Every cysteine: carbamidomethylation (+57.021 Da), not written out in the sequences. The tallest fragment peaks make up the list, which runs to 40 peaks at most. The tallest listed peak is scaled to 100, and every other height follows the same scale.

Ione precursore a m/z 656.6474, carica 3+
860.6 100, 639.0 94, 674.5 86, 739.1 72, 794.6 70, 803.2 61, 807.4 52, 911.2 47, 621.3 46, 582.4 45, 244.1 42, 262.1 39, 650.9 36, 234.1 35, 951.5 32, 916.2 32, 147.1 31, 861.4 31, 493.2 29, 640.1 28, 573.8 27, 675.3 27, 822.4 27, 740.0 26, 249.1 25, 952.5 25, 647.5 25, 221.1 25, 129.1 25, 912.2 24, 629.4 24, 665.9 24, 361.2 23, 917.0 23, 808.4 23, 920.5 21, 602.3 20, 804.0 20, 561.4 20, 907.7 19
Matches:
1. M[Oxidation]TDQEAIQDLWQW[Trp->Kynurenin]RK (85%)
Modifications: oxidation on M1 and oxidation to kynurenine on W13
Formula: C85H130N24O28S
Monoisotopic mass: 1966.9207 Da
Error: -0.2 ppm
Explained intensity: 55%
Protein: Nucleophosmin (Npm1, Q61937)
Protein positions: 276-290
Precursor neutral mass: 1966.920 Da
Order not shown by the fragments: E5-A6, Q8-D9, W13-R14
Annotated peaks: 129.1: y1-H2O, 147.1: y1, 221.1: a2, 249.1: b2, 493.2: y3, 582.4: y8++, 621.3: y4, 639.0: y9++, 650.9: precursor-H2O+++, 674.5: b11++ or y10++, 739.1: y11++, 803.2: y12++, 807.4: y5, 808.4: y5 M+1, 860.6: y13++, 911.2: y14++, 920.5: y6

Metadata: Sampled organism(s): Mus musculus. Proteolysis: trypsin. These are HCD spectra acquired on Orbitrap Fusion Lumos. Fragments were measured at unit resolution, so match them within 0.5 m/z.